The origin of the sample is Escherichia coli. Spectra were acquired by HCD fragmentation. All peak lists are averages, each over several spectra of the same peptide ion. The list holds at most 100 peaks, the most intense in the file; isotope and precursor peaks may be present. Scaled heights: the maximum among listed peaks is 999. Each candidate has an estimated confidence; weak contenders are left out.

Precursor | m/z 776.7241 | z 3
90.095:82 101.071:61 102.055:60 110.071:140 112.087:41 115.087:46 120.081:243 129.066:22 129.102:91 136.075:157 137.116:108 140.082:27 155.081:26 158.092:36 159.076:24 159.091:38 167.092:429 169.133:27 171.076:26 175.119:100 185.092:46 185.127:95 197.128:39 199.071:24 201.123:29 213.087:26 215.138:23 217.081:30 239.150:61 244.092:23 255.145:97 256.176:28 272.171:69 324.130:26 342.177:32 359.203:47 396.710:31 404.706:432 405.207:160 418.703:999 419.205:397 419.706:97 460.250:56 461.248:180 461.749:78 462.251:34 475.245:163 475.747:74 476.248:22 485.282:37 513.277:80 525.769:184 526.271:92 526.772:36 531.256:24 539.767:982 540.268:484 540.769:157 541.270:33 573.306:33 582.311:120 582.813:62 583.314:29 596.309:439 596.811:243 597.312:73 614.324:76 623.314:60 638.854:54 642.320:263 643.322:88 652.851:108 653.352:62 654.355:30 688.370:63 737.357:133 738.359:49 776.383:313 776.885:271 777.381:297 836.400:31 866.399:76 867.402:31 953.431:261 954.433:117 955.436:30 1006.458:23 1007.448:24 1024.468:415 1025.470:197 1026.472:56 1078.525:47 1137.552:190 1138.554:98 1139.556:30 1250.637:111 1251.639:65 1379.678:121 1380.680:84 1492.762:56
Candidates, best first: {"VRQEEH(+57.02)IELIASENYTSPR": "confident"}
Modifications: carbamidomethylation on H6; Explained intensity: 72%; Taxon: Escherichia coli
Labelled peaks: 101.071 Imm-Q | 102.055 Imm-E | 110.071 Imm-H | 112.087 Imm-R-17 | 120.081 b2-17^2 | 136.075 Imm-Y | 158.092 y1-17 | 159.076 int(AS) | 175.119 y1 | 185.092 int(SP) | 185.127 int(IA) | 199.071 int(SE-18) | 217.081 int(SE) | 239.150 b2-17 | 244.092 int(EN) | 255.145 y2-17 | 256.176 b2 | 272.171 y2 | 324.130 int(EH(+57.02)) | 342.177 y3-17 | 359.203 y3 | 418.703 b6^2 | 419.205 b6^2 M+1 | 419.706 b6^2 M+2 | 460.250 y4 | 475.245 b7^2 | 475.747 b7^2 M+1 | 476.248 b7^2 M+2 | 485.282 a4 | 513.277 b4 | 531.256 b8-17^2 | 539.767 b8^2 | 540.268 b8^2 M+1 | 540.769 b8^2 M+2 | 541.270 b8^2 M+3 | 596.309 b9^2 | 596.811 b9^2 M+1 | 597.312 b9^2 M+2 | 614.324 a5 | 623.314 y5 | 642.320 b5 | 643.322 b5 M+1 | 652.851 b10^2 | 653.352 b10^2 M+1 | 688.370 b11^2 | 737.357 y6 | 738.359 y6 M+1 | 836.400 b6 | 866.399 y7 | 867.402 y7 M+1 | 953.431 y8 | 954.433 y8 M+1 | 955.436 y8 M+2 | 1006.458 y9-18 | 1007.448 y9-17 | 1024.468 y9 | 1025.470 y9 M+1 | 1026.472 y9 M+2 | 1078.525 b8 | 1137.552 y10 | 1138.554 y10 M+1 | 1139.556 y10 M+2 | 1250.637 y11 | 1251.639 y11 M+1 | 1379.678 y12 | 1380.680 y12 M+1 | 1492.762 y13